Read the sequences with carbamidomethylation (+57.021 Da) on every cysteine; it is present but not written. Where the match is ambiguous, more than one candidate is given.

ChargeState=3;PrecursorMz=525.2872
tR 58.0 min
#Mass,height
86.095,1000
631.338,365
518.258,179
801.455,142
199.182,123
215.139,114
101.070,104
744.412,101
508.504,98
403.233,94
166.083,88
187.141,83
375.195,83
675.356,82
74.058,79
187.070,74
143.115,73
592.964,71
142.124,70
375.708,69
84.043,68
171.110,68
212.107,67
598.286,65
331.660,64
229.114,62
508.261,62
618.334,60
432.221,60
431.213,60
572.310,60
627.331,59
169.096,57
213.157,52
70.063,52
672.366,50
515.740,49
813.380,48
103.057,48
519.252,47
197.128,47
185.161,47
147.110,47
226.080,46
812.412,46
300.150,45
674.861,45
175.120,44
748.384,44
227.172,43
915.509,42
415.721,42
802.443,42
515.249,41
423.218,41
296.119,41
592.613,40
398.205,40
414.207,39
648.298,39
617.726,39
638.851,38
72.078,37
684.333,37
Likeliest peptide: ITSELTQGILDAGQK - firm
Formula: C67H116N18O25
Precursor error: +2.5 ppm
Intensity explained: 49%
Cleavages seen: 8 of 14
From protein: glutamate-1-semialdehyde 2,1-aminomutase (L484_008822, W9R5H4)
Peak assignments: 147.11 is y1+; 403.23 is y4+; 518.26 is y5+; 631.34 is y6+; 744.41 is y7+; 801.46 is y8+; 215.14 is b2+; 431.21 is b4+; 197.13 is b2-H2O+; 627.33 is b6-H2O+; 812.41 is b8-H2O+; 187.14 is a2+; 187.07 is internal DA; 84.04 is imm. E-H2O; 86.10 is imm. L/I; 101.07 is imm. Q

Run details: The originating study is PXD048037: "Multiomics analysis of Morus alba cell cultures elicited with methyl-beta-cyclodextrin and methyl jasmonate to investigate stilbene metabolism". The sample under study is from Morus alba. Experimental condition: material: suspension culture cells; extract: total protein, phenol extraction, tryptic digest; time: 24 h. Digestion: trypsin. Measured on 6550 iFunnel Q-TOF LC/MS (CID).